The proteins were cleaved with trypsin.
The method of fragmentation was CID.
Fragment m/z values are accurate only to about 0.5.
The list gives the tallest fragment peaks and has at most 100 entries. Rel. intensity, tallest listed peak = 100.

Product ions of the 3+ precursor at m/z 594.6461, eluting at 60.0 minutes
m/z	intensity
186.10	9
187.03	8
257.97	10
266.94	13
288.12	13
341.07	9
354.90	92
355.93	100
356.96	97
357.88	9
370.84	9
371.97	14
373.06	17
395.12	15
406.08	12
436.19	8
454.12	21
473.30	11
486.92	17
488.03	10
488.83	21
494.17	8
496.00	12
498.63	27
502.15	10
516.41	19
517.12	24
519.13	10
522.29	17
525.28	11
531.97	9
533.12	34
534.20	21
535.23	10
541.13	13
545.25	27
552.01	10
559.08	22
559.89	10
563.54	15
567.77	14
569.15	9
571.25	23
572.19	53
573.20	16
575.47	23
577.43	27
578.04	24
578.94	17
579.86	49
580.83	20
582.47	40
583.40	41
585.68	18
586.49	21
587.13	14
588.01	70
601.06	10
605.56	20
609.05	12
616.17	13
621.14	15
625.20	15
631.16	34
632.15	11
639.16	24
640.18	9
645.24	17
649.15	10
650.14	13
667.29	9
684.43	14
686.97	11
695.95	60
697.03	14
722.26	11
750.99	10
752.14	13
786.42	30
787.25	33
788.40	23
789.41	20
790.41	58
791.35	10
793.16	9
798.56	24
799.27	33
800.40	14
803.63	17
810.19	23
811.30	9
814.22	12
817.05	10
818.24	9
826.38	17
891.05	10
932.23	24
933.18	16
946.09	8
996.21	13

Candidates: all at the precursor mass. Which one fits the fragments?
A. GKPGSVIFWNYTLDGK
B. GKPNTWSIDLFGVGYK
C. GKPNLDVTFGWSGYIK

The peptide is GKPGSVIFWNYTLDGK (A). Matched fragment ions of the b and y series: 17 for A, 5 for B and 9 for C.

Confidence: very high
Peak labels: {"y6": 695.95, "y9(2+)": 572.19, "y5": 533.12, "y14(2+)": 799.27, "b8": 786.42, "y8(2+)": 498.63, "b7": 639.16, "y7": 810.19, "b11(2+)": 625.20, "y6 M+1": 697.03, "y8": 996.21, "y7 M+1": 811.30, "b7 M+1": 640.18}